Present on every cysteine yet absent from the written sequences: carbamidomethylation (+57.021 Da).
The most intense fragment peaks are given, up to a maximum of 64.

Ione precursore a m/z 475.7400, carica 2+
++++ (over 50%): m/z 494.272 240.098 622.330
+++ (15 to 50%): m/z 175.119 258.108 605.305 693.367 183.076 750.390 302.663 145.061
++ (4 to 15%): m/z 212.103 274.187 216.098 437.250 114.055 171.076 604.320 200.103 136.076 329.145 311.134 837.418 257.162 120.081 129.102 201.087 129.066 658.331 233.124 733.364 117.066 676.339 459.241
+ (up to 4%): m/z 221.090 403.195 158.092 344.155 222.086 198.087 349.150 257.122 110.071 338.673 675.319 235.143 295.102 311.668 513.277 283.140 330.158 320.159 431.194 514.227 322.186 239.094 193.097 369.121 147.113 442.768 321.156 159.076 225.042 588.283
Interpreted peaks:
- y4, 494.272
- b3-H2O, 240.098
- y5, 622.330
- y1, 175.119
- b3, 258.108
- y5-NH3, 605.305
- y6, 693.367
- b2-H2O, 183.076
- y7, 750.390
- internal-SG, 145.061
- y2, 274.187
- internal-SGA, 216.098
- y3, 437.250
- b1, 114.055
- internal-AQ, 200.103
- imm(Y), 136.076
- b4, 329.145
- b4-H2O, 311.134
- y8, 837.418
- y2-NH3, 257.162
- b2, 201.087
- internal-GA, 129.066
- y7-NH3, 733.364
- internal-SG-CO, 117.066
- y6-NH3, 676.339
- internal-GY, 221.090
- y1-NH3, 158.092
- internal-SGAQ, 344.155
- internal-SGA-H2O, 198.087
- internal-QGY, 349.150
- internal-GAQ, 257.122
- y6-NH3++, 338.673
- y5++, 311.668
- internal-GYV, 320.159
- b6, 514.227
- internal-GY-CO, 193.097
Hits:
* [Acetyl]-ASGAQGYVR (99%)
Calculated mass: 949.4617 Da
Precursor mass error: +3.9 ppm
Intensity explained: 82%
Cleavages seen: 8 of 8

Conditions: Biological source: Homo sapiens. The peptide ions were fragmented by HCD.